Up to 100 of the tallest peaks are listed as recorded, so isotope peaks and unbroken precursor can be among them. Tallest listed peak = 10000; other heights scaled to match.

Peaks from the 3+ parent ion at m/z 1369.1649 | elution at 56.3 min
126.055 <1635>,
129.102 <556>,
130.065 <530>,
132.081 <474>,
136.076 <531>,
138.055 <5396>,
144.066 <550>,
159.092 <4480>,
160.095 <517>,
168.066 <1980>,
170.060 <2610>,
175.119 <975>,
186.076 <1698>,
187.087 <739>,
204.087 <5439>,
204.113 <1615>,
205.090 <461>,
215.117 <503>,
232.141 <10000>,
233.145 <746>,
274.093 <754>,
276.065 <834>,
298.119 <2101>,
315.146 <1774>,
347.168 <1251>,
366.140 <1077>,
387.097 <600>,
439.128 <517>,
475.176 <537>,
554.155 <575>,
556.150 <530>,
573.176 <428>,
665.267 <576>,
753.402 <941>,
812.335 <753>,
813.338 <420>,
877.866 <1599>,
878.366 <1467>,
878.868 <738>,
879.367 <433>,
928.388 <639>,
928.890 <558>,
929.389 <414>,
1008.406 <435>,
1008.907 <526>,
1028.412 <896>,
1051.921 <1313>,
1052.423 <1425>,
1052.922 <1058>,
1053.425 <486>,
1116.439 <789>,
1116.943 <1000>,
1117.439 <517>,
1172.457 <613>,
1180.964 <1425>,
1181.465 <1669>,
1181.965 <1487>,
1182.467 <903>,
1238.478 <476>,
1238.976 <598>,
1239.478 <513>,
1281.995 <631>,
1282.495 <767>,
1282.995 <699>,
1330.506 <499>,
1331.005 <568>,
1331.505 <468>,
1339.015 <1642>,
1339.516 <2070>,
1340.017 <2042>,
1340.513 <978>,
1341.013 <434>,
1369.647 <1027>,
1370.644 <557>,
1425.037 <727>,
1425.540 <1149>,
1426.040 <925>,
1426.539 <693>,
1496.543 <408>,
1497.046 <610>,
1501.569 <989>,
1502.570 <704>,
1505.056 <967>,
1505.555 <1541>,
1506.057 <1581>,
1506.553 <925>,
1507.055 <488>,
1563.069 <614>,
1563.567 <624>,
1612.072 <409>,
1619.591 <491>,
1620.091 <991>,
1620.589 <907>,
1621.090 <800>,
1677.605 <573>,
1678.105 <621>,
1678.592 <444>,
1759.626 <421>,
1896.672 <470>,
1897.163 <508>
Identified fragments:
ion	m/z
imm(Y)	136.076
imm(W)	159.092
imm(W) isotope	160.095
y1	175.119
y2-NH3	215.117
y2	232.141
y2 isotope	233.145
int. C[+57.0215]D	276.065
b2-NH3	298.119
b2	315.146
y3	347.168
int. C[+57.0215]DY	439.128
b3	475.176
int. C[+57.0215]DYD	554.155
b4-NH3	573.176
y6	665.267
y7	812.335
y7 isotope	813.338
y15++	877.866
y15++ isotope	878.366
y15++ 2nd isotope	878.868
y15++ 3rd isotope	879.367
y16++	928.388
y16++ isotope	928.890
y16++ 2nd isotope	929.389
y17++	1008.406
y17++ isotope	1008.907
y9	1028.412
y18++	1051.921
y18++ isotope	1052.423
y18++ 2nd isotope	1052.922
y18++ 3rd isotope	1053.425
y19++	1116.439
y19++ isotope	1116.943
y19++ 2nd isotope	1117.439
y20-NH3++	1172.457
y20++	1180.964
y20++ isotope	1181.465
y20++ 2nd isotope	1181.965
y20++ 3rd isotope	1182.467
y21++	1238.478
y21++ isotope	1238.976
y21++ 2nd isotope	1239.478
y22++	1281.995
y22++ isotope	1282.495
y22++ 2nd isotope	1282.995
y23-NH3++	1330.506
y23-NH3++ isotope	1331.005
y23-NH3++ 2nd isotope	1331.505
y23++	1339.015
y23++ isotope	1339.516
y23++ 2nd isotope	1340.017
y23++ 3rd isotope	1340.513
y25++	1425.037
y25++ isotope	1425.540
y25++ 2nd isotope	1426.040
y25++ 3rd isotope	1426.539
y13	1501.569
y13 isotope	1502.570
y26++	1505.056
y26++ isotope	1505.555
y26++ 2nd isotope	1506.057
y26++ 3rd isotope	1506.553
y28++	1619.591
y28++ isotope	1620.091
y28++ 2nd isotope	1620.589
y28++ 3rd isotope	1621.090
Putative peptide: WQC[+57.0215]DYDNDC[+57.0215]GDNSDEESC[+57.0215]TPRPC[+57.0215]SESEFSC[+57.0215]AN[+0.9840]GR (high)
Chemical formula: C159H229N49O70S5
Calculated monoisotopic mass: 4104.4469 Da
Bonds covered: 21 of 33
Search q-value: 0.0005

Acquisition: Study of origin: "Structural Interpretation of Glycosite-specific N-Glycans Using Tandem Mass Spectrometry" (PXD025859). Sample conditions: organism: Mus musculus; material: brain; treatment: untreated; extract: MAX glycopeptide enrichment. Proteins were digested with trypsin. Mass spectrometer: Orbitrap Fusion Lumos. Fragmentation method: HCD.